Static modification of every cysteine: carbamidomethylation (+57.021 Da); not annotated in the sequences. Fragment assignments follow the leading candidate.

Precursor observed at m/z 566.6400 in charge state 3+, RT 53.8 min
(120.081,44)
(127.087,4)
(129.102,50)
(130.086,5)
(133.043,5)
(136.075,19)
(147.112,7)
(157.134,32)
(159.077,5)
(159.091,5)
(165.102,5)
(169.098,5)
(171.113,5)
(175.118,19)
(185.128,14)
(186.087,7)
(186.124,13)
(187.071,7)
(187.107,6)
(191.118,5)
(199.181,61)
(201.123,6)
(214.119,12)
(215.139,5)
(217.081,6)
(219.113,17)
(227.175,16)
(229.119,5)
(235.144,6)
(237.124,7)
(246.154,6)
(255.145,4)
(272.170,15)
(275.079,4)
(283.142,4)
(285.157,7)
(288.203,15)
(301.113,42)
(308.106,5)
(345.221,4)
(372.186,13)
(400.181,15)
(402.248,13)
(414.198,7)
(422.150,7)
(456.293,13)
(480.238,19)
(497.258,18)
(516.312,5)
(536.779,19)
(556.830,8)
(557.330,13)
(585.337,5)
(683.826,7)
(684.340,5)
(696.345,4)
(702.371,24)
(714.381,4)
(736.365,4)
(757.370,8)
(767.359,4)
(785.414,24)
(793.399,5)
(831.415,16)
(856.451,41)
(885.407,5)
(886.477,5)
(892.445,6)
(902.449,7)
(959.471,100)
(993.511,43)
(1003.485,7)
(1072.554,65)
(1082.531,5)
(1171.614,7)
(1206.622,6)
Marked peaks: 175.118 is y1 +R, 246.154 is y2 +A, 345.221 is y3 +V, 402.248 is y4 +G, 702.371 is y6 +HY, 831.415 is y7 +E, 902.449 is y8 +A, 959.471 is y9 +G, 480.238 is y9^2, 1072.554 is y10 +I, 536.779 is y10^2, 1171.614 is y11 +V, 736.365 is y14^2 +DAN, 227.175 is b2 +IL, 885.407 is y8-NH3, 199.181 is a2, 285.157 is int(ANV), 301.113 is int(DAN), 400.181 is int(DANV), 414.198 is int(LDAN), 136.075 is Y immonium
Suggested sequence: ILDANVIGAEHYGVAR
Conf.: confident
PTMs: none
Formula: C75H120N22O23
Theoretical neutral mass: 1696.8897 Da
Backbone bonds with an ion: 11 of 15
Observed mass: 1696.898 Da
Apparently also in the isolation window: LAFCNVHAAEEALPR/3 at m/z 566.62, with 185.128 is b2, 272.170 is y2, 456.293 is y4, 585.337 is y5, 714.381 is y6, 785.414 is y7, 856.451 is y8, 993.511 is y9, 1206.622 is y11

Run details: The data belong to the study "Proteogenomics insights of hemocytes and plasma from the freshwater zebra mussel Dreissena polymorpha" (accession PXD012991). Source species: Dreissena polymorpha. The proteins had been digested by trypsin. Which instrument? Q Exactive.